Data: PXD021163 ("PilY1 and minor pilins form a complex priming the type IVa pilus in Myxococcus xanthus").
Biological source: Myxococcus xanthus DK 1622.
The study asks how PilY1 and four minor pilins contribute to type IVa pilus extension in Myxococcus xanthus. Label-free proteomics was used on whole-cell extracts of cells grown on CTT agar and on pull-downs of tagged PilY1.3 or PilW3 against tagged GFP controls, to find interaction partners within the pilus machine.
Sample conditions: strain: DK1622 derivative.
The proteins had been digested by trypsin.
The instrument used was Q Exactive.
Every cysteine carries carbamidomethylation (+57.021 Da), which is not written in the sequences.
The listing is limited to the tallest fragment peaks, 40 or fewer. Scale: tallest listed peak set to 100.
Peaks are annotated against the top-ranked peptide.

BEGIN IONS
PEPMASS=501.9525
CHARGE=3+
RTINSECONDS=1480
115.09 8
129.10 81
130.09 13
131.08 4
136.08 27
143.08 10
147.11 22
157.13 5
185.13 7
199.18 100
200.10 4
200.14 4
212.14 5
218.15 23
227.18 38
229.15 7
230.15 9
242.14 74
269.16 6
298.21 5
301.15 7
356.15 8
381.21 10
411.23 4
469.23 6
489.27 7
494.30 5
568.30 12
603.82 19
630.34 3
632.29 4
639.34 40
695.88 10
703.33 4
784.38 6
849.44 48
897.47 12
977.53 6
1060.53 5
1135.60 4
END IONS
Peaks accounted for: 147.11 is y1 +K | 218.15 is y2 +A | 381.21 is y3 +Y | 494.30 is y4 +L | 849.44 is y7 +PEE | 977.53 is y8 +K | 489.27 is y8++ | 1135.60 is y10 +GT | 568.30 is y10++ | 603.82 is y11++ +A | 639.34 is y12++ +A | 695.88 is y13++ +L | 227.18 is b2 +LL | 298.21 is b3 +A | 129.10 is y1-H2O | 130.09 is y1-NH3 | 200.14 is y2-H2O | 630.34 is y12-H2O++ | 199.18 is a2 | 115.09 is int AA-CO | 143.08 is int AA | 157.13 is int LA-CO | 185.13 is int LA | 200.10 is int AAG | 212.14 is int TK-H2O | 230.15 is int TK | 301.15 is int AAGT | 356.15 is int PEE | 469.23 is int PEEL | 632.29 is int PEELY | 703.33 is int PEELYA | 136.08 is Imm-Y
Candidate sequences:
* LLAAGTKPEELYAK (high)
PTMs: none
Formula: C69H114N16O21
Calculated mass: 1502.8344 Da
Mass error: +0.8 ppm
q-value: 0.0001
Source protein: DSBA-like thioredoxin domain protein (MXAN_3206, Q1D7G6)
Taxon: Myxococcus xanthus
Neutral mass: 1502.836 Da